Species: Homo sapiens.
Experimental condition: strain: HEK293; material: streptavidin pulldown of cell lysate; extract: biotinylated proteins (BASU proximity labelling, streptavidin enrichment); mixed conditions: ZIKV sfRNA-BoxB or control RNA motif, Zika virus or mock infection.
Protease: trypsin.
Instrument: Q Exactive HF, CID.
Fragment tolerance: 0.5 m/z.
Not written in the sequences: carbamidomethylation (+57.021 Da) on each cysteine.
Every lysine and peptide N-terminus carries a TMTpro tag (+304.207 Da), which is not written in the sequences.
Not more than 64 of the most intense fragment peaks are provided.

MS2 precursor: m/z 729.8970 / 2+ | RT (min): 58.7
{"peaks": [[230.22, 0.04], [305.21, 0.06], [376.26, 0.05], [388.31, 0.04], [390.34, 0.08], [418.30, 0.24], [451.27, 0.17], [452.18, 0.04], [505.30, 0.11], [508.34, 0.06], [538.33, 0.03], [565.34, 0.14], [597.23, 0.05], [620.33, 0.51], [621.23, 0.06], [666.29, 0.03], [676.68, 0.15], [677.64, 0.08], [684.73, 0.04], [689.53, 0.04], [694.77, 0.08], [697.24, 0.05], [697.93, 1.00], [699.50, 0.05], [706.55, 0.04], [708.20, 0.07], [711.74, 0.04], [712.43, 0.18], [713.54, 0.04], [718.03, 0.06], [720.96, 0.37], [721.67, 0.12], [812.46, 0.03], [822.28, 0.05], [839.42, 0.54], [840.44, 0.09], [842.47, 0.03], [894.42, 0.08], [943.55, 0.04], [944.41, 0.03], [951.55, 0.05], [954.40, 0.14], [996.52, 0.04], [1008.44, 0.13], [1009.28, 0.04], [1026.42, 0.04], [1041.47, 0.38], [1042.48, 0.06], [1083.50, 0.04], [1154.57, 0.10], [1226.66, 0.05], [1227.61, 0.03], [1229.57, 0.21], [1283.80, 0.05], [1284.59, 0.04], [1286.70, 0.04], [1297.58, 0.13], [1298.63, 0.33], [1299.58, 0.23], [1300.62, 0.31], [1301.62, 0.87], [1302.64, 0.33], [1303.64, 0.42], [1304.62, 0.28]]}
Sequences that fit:
#1 LSDNCGGK, probability 99%
PTMs: only the fixed ones
Molecular formula: C48[13C]14H105N13[15N]4O20S
Calculated mass: 1457.7794 Da
Mass error: +0.1 ppm
Matched intensity: 36%
Bond coverage: 6 of 7
Species: Homo sapiens
Observed mass: 1457.779 Da
Order not fixed by the main ion series: N4-C5
Peak identities: 839.42 = y(5), 620.33 = b(3), 1041.47 = y(7), 720.96 = precursor-H2O++, 418.30 = b(1), 451.27 = y(1), 954.40 = y(6), 565.34 = y(3), 1008.44 = b(7), 721.67 = precursor-NH3++, 505.30 = b(2), 840.44 = y(5) iso1, 894.42 = b(5), 390.34 = a(1), 621.23 = b(3) iso1, 508.34 = y(2), 1042.48 = y(7) iso1, 951.55 = b(6), 1009.28 = b(7) iso1, 452.18 = y(1) iso1